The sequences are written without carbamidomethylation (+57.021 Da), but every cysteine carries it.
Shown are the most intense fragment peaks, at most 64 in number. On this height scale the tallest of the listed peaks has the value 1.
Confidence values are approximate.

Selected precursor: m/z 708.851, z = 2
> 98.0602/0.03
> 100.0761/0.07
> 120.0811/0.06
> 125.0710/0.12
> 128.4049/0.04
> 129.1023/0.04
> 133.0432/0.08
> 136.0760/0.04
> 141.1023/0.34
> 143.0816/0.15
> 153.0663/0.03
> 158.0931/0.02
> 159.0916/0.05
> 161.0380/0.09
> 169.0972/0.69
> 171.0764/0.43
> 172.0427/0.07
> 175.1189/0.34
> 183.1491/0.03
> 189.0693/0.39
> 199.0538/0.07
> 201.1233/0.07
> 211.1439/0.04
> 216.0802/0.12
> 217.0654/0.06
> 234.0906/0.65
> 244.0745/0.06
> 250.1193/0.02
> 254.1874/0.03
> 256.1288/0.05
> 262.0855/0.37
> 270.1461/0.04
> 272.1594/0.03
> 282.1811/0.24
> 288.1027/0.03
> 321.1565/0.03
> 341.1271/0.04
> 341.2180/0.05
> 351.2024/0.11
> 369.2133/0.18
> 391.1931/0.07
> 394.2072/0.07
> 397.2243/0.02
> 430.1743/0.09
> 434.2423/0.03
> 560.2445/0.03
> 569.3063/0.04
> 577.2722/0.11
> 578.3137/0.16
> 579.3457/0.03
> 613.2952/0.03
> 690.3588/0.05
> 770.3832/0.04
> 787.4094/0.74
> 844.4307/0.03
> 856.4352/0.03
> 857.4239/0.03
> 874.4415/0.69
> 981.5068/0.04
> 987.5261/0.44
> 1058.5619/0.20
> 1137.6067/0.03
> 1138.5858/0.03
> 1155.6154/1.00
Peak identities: 175.1189 = y_1 | 391.1931 = y_3 | 577.2722 = y_4 | 690.3588 = y_5 | 787.4094 = y_6 | 394.2072 = y_6^2 | 874.4415 = y_7 | 987.5261 = y_8 | 1058.5619 = y_9 | 1155.6154 = y_10 | 578.3137 = y_10^2 | 262.0855 = b_2 | 430.1743 = b_4 | 158.0931 = y_1-17 | 560.2445 = y_4-17 | 770.3832 = y_6-17 | 856.4352 = y_7-18 | 1137.6067 = y_10-18 | 1138.5858 = y_10-17 | 569.3063 = y_10-18^2 | 244.0745 = b_2-18 | 341.1271 = b_3-18 | 133.0432 = a_1 | 234.0906 = a_2 | 141.1023 = int(PA-28) | 169.0972 = int(PA) | 183.1491 = int(PI-28) | 201.1233 = int(LS) | 211.1439 = int(PI) | 270.1461 = int(TPA) | 272.1594 = int(ALS) | 282.1811 = int(PAL) | 369.2133 = int(PALS) | 397.2243 = int(PIW) | 579.3457 = int(PALSPI) | 613.2952 = int(PIWTD) | 159.0916 = Imm-W
Possible sequences:
- CTPALSPIWTDR (firm, 99%)
PTMs: only the fixed ones
Explained intensity: 76%
Backbone bonds with an ion: 9 of 11
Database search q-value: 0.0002
Observed mass: 1415.687 Da

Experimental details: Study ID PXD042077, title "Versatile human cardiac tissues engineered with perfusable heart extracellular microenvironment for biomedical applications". The analysed material came from Sus scrofa domesticus. Conditions of this sample: material: decellularized heart extracellular matrix hydrogel. Peptides were produced with trypsin as the protease. Spectra from Q Exactive HF, fragmentation method HCD.